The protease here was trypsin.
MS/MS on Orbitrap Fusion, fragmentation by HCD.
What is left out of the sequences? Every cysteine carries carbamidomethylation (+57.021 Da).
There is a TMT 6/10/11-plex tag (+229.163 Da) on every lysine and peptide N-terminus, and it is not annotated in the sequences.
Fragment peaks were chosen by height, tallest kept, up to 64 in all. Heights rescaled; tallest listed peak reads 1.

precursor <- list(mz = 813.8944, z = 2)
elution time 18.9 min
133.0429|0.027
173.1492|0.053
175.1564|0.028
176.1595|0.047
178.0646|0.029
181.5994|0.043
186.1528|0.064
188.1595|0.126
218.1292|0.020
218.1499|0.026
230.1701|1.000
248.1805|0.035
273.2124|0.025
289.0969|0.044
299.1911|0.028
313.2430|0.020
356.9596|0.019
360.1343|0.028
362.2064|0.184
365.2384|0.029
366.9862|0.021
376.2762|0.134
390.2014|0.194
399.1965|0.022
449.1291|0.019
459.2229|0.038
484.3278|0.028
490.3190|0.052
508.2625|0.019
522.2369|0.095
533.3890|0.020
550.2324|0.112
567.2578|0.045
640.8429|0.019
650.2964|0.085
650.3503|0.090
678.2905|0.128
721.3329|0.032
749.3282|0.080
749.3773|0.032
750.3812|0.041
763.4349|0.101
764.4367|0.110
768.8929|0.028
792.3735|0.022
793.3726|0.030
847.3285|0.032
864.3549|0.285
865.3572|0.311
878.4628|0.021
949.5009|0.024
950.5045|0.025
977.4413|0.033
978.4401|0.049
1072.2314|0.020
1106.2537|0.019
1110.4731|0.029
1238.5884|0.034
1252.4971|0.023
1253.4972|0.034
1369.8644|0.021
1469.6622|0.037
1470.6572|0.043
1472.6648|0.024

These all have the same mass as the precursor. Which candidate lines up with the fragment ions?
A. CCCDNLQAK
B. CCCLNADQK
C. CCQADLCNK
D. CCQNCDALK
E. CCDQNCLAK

C fits best.

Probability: 0.99
Peaks accounted for: 230.1701 intact tag, 865.3572 b5 13C, 864.3549 b5, 390.2014 b1, 362.2064 a1, 376.2762 y1, 678.2905 b3, 550.2324 b2, 763.4349 y4, 522.2369 a2, 650.3503 y3, 650.2964 a3, 749.3282 b4, 490.3190 y2, 977.4413 b6, 847.3285 b5-NH3, 721.3329 a4, 360.1343 int. CQA, 133.0429 imm. C(cam), 950.5045 y6 13C, 949.5009 y6, 878.4628 y5